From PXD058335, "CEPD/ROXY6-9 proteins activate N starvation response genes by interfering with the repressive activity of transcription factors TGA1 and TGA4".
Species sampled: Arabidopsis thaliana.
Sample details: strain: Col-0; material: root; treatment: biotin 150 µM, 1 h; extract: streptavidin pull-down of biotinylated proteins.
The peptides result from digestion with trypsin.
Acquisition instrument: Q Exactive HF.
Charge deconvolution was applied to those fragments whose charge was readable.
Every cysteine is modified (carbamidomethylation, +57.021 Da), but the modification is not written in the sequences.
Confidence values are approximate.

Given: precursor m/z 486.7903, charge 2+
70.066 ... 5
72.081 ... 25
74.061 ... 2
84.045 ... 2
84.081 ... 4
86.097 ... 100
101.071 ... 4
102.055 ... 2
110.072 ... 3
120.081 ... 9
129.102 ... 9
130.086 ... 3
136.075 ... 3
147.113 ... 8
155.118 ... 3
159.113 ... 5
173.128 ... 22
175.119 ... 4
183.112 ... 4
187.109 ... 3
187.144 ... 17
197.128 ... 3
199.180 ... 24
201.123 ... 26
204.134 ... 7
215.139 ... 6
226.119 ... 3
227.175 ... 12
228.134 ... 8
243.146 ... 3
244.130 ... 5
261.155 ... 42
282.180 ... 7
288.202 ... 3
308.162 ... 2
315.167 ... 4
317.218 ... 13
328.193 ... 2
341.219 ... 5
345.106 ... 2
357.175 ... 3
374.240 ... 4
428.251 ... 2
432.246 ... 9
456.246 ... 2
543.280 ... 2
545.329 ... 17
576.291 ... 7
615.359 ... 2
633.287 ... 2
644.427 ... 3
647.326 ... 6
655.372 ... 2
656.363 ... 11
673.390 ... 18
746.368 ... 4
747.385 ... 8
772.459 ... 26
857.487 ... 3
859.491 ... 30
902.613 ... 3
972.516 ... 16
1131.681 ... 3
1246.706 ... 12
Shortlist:
#1 LSVQIDLGK (confidence 0.99)
Chemical formula: C43H77N11O14
Mass error: +0.9 ppm
Matched intensity: 62%
Bonds covered: 8 of 8
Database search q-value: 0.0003
Order not shown by the fragments: none
Assignments: 86.097 -> imm. L/I, 859.491 -> y8, 772.459 -> y7, 201.123 -> b2, 72.081 -> imm. V, 173.128 -> a2, 673.390 -> y6, 545.329 -> y5, 317.218 -> y3, 656.363 -> b6, 432.246 -> y4, 129.102 -> y1-H2O, 228.134 -> int VQ, 147.113 -> y1, 282.180 -> b3-H2O, 204.134 -> y2, 341.219 -> int VQI, 84.081 -> imm. K-NH3, 101.071 -> imm. Q, 183.112 -> b2-H2O, 315.167 -> int SVQ, 130.086 -> y1-NH3, 187.109 -> y2-NH3, 357.175 -> int QID, 655.372 -> y6-H2O, 456.246 -> int VQID, 84.045 -> imm. Q-NH3, 428.251 -> b4, 328.193 -> y6-H2O^2